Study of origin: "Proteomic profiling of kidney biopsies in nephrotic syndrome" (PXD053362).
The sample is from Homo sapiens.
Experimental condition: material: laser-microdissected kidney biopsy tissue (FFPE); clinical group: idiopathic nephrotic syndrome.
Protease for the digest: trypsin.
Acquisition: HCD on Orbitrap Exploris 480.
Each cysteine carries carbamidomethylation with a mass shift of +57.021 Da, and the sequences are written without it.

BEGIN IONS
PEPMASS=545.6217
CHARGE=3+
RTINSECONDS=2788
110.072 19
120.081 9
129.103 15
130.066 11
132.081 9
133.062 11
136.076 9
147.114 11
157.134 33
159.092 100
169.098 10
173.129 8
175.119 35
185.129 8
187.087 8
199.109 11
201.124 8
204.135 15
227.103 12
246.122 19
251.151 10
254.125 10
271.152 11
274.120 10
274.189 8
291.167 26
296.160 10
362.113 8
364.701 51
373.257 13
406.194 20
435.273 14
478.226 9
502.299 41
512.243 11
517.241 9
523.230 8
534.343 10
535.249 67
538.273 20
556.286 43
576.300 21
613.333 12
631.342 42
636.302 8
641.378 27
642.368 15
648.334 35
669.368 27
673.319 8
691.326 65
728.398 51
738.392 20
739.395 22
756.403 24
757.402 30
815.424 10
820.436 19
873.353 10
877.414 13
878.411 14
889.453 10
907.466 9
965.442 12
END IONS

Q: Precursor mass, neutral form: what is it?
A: 1633.843 Da, i.e. (m/z − 1.00728) × 3.

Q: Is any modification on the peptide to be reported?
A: The answer is no.

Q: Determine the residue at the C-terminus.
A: R (arginine).

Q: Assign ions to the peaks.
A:
H immonium: 110.072
a2: 157.134
y1: 175.119
b2: 185.129
y2: 274.189
y6^2: 364.701
y3: 373.257
b4: 435.273
y4: 502.299
b5: 534.343
y5-H2O: 613.333
y5: 631.342
y6: 728.398
y7: 815.424
b8: 820.436
b9-H2O: 889.453
b9: 907.466

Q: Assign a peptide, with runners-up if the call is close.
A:
  AIIHVNGDSPEEVVR (secure, 99%)